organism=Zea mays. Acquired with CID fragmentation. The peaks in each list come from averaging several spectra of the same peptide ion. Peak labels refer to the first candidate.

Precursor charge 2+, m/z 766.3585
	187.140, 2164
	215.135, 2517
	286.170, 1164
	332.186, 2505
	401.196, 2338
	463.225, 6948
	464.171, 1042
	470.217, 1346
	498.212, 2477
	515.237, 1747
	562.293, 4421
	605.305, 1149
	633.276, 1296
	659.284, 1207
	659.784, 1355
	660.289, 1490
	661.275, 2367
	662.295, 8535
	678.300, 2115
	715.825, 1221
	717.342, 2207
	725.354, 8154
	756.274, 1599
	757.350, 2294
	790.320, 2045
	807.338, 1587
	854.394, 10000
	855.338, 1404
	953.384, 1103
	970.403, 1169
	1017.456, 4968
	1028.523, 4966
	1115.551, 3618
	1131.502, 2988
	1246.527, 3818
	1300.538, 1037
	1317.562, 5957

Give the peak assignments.
187.140: a2, 215.135: b2, 286.170: b3, 332.186: y3, 401.196: b4, 463.225: y4, 464.171: ADNY internal, 498.212: b5-NH3, 515.237: b5, 562.293: y5, 659.284: y11^2, 659.784: y11^2 M+1, 660.289: b6-H2O, 661.275: b6-NH3, 678.300: b6, 715.825: y12^2, 725.354: y6, 757.350: precursor-H2O^2, 790.320: b7-NH3, 807.338: b7, 854.394: y7, 953.384: b8-NH3, 970.403: b8, 1017.456: y8, 1131.502: y9, 1246.527: y10, 1300.538: y11-NH3, 1317.562: y11

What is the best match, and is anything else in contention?
TLADNYEYVMQGK
Match confidence: confident

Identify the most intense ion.
Ion y7 is the peak at m/z 854.394: the last 7 residues (EYVMQGK), charge 1+.

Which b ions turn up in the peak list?
b2, b3, b4, b5, b6, b7 and b8.